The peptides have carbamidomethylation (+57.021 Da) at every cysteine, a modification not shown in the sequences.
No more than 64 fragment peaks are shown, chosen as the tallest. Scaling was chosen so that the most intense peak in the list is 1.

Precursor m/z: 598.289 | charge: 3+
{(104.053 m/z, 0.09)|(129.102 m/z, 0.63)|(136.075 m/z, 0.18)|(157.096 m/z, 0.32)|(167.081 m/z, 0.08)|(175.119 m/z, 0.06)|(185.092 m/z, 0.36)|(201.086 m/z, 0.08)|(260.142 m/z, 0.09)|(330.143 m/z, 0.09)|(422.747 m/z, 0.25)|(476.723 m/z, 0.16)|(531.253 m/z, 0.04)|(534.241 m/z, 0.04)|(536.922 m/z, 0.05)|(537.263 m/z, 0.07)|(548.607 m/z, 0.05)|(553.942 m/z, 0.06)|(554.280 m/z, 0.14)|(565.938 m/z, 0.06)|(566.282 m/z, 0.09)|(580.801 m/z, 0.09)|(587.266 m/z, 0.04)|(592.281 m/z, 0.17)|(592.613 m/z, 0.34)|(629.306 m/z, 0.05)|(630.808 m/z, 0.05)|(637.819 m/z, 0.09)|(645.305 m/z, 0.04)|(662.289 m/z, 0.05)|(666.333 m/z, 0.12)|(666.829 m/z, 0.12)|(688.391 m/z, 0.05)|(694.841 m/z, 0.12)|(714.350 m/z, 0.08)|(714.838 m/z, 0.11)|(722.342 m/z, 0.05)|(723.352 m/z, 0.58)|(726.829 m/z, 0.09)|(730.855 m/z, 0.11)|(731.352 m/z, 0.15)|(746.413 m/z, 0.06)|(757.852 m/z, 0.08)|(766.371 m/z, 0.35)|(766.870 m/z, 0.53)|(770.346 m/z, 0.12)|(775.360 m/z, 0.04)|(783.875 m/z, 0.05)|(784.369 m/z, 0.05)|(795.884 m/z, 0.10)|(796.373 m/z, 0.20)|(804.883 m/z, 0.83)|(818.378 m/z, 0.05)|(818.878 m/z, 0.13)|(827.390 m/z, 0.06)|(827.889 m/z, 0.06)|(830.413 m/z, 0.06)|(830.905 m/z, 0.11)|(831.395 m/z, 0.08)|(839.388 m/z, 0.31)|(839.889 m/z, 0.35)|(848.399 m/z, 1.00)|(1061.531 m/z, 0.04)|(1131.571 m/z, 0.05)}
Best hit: PSYGNNSGGDRPYRPR
Conf.: high, 99%
PTMs: none; Calculated monoisotopic mass: 1791.8401 Da; Matched intensity: 58%; Residues whose order the peaks leave open: S7-D10, P12-P15
Peak labels:
{(104.053 m/z, 0.09) "n/a"|(129.102 m/z, 0.63) "n/a"|(136.075 m/z, 0.18) "Imm-Y"|(157.096 m/z, 0.32) "a(2)"|(167.081 m/z, 0.08) "b(2)-H2O"|(175.119 m/z, 0.06) "y(1)"|(185.092 m/z, 0.36) "b(2)"|(201.086 m/z, 0.08) "n/a"|(260.142 m/z, 0.09) "n/a"|(330.143 m/z, 0.09) "b(3)-H2O"|(422.747 m/z, 0.25) "y(6)²⁺"|(476.723 m/z, 0.16) "n/a"|(531.253 m/z, 0.04) "n/a"|(534.241 m/z, 0.04) "n/a"|(536.922 m/z, 0.05) "y(14)³⁺"|(537.263 m/z, 0.07) "n/a"|(548.607 m/z, 0.05) "n/a"|(553.942 m/z, 0.06) "n/a"|(554.280 m/z, 0.14) "n/a"|(565.938 m/z, 0.06) "y(15)³⁺"|(566.282 m/z, 0.09) "n/a"|(580.801 m/z, 0.09) "y(10)²⁺"|(587.266 m/z, 0.04) "n/a"|(592.281 m/z, 0.17) "prec-H2O³⁺"|(592.613 m/z, 0.34) "prec-NH3³⁺"|(629.306 m/z, 0.05) "y(11)-NH3²⁺"|(630.808 m/z, 0.05) "n/a"|(637.819 m/z, 0.09) "y(11)²⁺"|(645.305 m/z, 0.04) "n/a"|(662.289 m/z, 0.05) "n/a"|(666.333 m/z, 0.12) "n/a"|(666.829 m/z, 0.12) "n/a"|(688.391 m/z, 0.05) "y(5)"|(694.841 m/z, 0.12) "y(12)²⁺"|(714.350 m/z, 0.08) "y(13)-H2O²⁺"|(714.838 m/z, 0.11) "y(13)-NH3²⁺"|(722.342 m/z, 0.05) "n/a"|(723.352 m/z, 0.58) "y(13)²⁺"|(726.829 m/z, 0.09) "n/a"|(730.855 m/z, 0.11) "n/a"|(731.352 m/z, 0.15) "n/a"|(746.413 m/z, 0.06) "n/a"|(757.852 m/z, 0.08) "n/a"|(766.371 m/z, 0.35) "n/a"|(766.870 m/z, 0.53) "n/a"|(770.346 m/z, 0.12) "n/a"|(775.360 m/z, 0.04) "n/a"|(783.875 m/z, 0.05) "n/a"|(784.369 m/z, 0.05) "n/a"|(795.884 m/z, 0.10) "y(14)-H2O²⁺"|(796.373 m/z, 0.20) "y(14)-NH3²⁺"|(804.883 m/z, 0.83) "y(14)²⁺"|(818.378 m/z, 0.05) "n/a"|(818.878 m/z, 0.13) "n/a"|(827.390 m/z, 0.06) "n/a"|(827.889 m/z, 0.06) "n/a"|(830.413 m/z, 0.06) "n/a"|(830.905 m/z, 0.11) "n/a"|(831.395 m/z, 0.08) "n/a"|(839.388 m/z, 0.31) "y(15)-H2O²⁺"|(839.889 m/z, 0.35) "y(15)-NH3²⁺"|(848.399 m/z, 1.00) "y(15)²⁺"|(1061.531 m/z, 0.04) "n/a"|(1131.571 m/z, 0.05) "n/a"}

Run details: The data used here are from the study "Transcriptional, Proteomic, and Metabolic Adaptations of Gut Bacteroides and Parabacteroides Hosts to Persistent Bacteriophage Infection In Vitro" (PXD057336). The proteins underwent trypsin digestion. Acquired on Orbitrap Exploris 480 with HCD.